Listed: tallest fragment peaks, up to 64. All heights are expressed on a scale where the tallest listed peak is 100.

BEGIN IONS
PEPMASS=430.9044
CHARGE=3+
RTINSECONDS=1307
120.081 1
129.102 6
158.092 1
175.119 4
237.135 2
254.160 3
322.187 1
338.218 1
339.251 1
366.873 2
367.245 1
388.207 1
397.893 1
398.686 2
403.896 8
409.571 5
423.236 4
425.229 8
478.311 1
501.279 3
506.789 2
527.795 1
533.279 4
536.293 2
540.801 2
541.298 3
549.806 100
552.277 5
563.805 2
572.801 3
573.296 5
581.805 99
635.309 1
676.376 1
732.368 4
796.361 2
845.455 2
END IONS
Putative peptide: KPRIPM[+15.9949]ETFR, 99%
Mods: oxidation on M6
Calculated mass: 1289.6914 Da
Precursor mass error: -0.0 ppm
Intensity explained: 88%
Backbone bonds with an ion: 7 of 9
Observed mass: 1289.691 Da
Interpreted peaks: 175.119 -> y1, 322.187 -> y2, 423.236 -> y3, 552.277 -> y4, 796.361 -> y6, 398.686 -> y6++, 533.279 -> y8++, 581.805 -> y9++, 388.207 -> y9+++, 158.092 -> y1-NH3, 635.309 -> y5-CH4SO, 732.368 -> y6-CH4SO, 845.455 -> y7-CH4SO, 501.279 -> y8-CH4SO++, 549.806 -> y9-CH4SO++, 572.801 -> y9-H2O++, 573.296 -> y9-NH3++, 478.311 -> b4-NH3, 409.571 -> prec-CH4SO+++, 425.229 -> prec-NH3+++, 254.160 -> PR internal, 367.245 -> PRI internal, 120.081 -> immonium F

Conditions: Experimental condition: run type: standard; material: synthetic tryptic peptide pool. Note that the data were acquired on Orbitrap Fusion ETD with HCD fragmentation. The sample consists of synthetic peptides.